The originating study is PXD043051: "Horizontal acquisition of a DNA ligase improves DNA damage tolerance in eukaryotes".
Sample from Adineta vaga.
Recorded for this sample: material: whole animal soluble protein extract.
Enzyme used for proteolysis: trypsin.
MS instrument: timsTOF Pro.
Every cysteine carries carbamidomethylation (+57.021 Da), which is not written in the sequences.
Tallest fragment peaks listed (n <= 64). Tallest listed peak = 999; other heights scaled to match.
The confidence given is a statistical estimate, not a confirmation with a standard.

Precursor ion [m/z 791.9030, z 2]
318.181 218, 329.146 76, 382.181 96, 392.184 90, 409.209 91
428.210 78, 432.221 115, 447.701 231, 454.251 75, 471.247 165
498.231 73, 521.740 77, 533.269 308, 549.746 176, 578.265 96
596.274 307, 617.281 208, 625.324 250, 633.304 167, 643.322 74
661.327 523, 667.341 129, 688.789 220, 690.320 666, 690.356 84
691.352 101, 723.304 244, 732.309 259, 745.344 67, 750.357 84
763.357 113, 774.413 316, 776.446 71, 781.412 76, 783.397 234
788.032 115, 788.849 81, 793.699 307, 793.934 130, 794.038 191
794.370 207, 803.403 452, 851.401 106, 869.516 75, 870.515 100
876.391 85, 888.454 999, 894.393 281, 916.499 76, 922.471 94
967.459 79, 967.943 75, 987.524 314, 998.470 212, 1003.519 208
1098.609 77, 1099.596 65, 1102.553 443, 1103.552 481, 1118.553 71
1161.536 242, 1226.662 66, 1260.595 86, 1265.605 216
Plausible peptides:
* FGLYDVNLQTQER (0.99)
Mods: none
Cleavages seen: 8 of 12
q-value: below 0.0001
Peaks accounted for:
| m/z | ion |
|---|---|
| 432.22 | y3 +QER |
| 533.27 | y4 +T |
| 661.33 | y5 +Q |
| 774.41 | y6 +L |
| 888.45 | y7 +N |
| 987.52 | y8 +V |
| 1102.55 | y9 +D |
| 1265.61 | y10 +Y |
| 318.18 | b3 +FGL |
| 596.27 | b5 +YD |
| 922.47 | b8 +VNL |
| 643.32 | y5-H2O |
| 578.27 | b5-H2O |
| 329.15 | int(DVN) |
| 392.18 | int(LYD) |
| 1103.55 | y9+i |